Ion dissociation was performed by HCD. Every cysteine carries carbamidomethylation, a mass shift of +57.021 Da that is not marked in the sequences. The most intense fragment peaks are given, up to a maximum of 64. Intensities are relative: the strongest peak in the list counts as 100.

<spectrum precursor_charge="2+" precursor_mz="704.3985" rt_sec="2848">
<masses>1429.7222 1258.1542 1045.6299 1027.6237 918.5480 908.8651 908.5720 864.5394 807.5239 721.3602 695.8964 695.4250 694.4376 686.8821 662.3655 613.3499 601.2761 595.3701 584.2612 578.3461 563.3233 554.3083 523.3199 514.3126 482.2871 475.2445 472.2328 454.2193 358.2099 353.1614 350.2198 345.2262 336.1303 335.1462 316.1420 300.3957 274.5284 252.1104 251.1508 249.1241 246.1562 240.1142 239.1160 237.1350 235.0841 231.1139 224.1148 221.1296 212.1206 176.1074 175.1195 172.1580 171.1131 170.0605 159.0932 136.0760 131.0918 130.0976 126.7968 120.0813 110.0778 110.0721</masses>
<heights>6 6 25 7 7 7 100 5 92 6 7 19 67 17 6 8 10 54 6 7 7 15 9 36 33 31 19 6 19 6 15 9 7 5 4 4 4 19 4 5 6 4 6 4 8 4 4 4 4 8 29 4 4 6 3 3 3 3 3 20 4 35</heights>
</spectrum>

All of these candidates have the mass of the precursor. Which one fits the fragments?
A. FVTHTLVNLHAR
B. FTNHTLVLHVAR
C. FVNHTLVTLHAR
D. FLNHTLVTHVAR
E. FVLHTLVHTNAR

B
Matched b and y fragment ions: 2 for A, 12 for B, 2 for C, 4 for D and 2 for E.

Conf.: secure
Ion assignments:
- y1, 175.1195
- y2, 246.1562
- y3, 345.2262
- y4, 482.2871
- y5, 595.3701
- y6, 694.4376
- y7, 807.5239
- y8, 908.5720
- y9, 1045.6299
- y9++, 523.3199
- b2, 249.1241
- b5, 601.2761
- y5-NH3, 578.3461
- y9-H2O, 1027.6237
- y9-H2O++, 514.3126
- b2-H2O, 231.1139
- a2, 221.1296
- internal VA, 171.1131
- internal NH-CO, 224.1148
- internal HV, 237.1350
- internal HT, 239.1160
- internal LH, 251.1508
- internal NH, 252.1104
- internal TNH-H2O, 335.1462
- internal VLH, 350.2198
- internal TNH, 353.1614
- imm H, 110.0721
- imm F, 120.0813